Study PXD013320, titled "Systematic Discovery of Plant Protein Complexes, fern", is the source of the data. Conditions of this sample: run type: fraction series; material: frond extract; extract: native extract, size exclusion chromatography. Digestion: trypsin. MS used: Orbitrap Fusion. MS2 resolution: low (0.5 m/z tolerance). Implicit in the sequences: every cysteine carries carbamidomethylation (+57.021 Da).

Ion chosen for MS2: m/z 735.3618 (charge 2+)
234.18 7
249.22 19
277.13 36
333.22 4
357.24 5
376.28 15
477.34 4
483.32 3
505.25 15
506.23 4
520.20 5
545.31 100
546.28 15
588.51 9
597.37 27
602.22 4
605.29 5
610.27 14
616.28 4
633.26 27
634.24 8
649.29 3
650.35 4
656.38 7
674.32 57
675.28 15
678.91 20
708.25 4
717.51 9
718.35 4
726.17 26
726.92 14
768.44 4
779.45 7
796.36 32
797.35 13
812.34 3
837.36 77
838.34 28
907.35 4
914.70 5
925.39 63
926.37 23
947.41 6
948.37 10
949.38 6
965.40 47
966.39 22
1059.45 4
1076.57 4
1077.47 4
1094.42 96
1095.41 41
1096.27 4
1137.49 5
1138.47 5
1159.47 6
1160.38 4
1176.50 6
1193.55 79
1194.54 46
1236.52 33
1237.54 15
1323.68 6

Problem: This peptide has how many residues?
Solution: Number of residues: 12.

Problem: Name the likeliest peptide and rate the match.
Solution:
#1 IYVEQYEPDVSK (99%)

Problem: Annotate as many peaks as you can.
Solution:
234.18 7 y2
249.22 19 a2
277.13 36 b2
333.22 4 y3
357.24 5 n/a
376.28 15 b3
477.34 4 a4
483.32 3 y8^2+
505.25 15 b4
506.23 4 b4 iso1
520.20 5 n/a
545.31 100 y5
546.28 15 y5 iso1
588.51 9 n/a
597.37 27 y10^2+
602.22 4 n/a
605.29 5 a5
610.27 14 n/a
616.28 4 b5-17
633.26 27 b5
634.24 8 b5 iso1
649.29 3 n/a
650.35 4 n/a
656.38 7 y6-18
674.32 57 y6
675.28 15 y6 iso1
678.91 20 y11^2+
708.25 4 n/a
717.51 9 n/a
718.35 4 n/a
726.17 26 prec-18^2+
726.92 14 n/a
768.44 4 a6
779.45 7 b6-17
796.36 32 b6
797.35 13 b6 iso1
812.34 3 n/a
837.36 77 y7
838.34 28 y7 iso1
907.35 4 b7-18
914.70 5 n/a
925.39 63 b7
926.37 23 b7 iso1
947.41 6 y8-18
948.37 10 y8-17
949.38 6 y8-17 iso1
965.40 47 y8
966.39 22 y8 iso1
1059.45 4 n/a
1076.57 4 y9-18
1077.47 4 y9-17
1094.42 96 y9
1095.41 41 y9 iso1
1096.27 4 n/a
1137.49 5 b9
1138.47 5 b9 iso1
1159.47 6 n/a
1160.38 4 n/a
1176.50 6 y10-17
1193.55 79 y10
1194.54 46 y10 iso1
1236.52 33 b10
1237.54 15 b10 iso1
1323.68 6 b11

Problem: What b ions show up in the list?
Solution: b2, b3, b4, b5, b6, b7, b9, b10 and b11.

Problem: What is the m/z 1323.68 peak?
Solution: The peak at m/z 1323.68 is assigned to b11, which represents the first 11 residues (IYVEQYEPDVS), charge 1+.

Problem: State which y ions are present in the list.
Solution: y2, y3, y5, y6, y7, y8, y9, y10 and y11.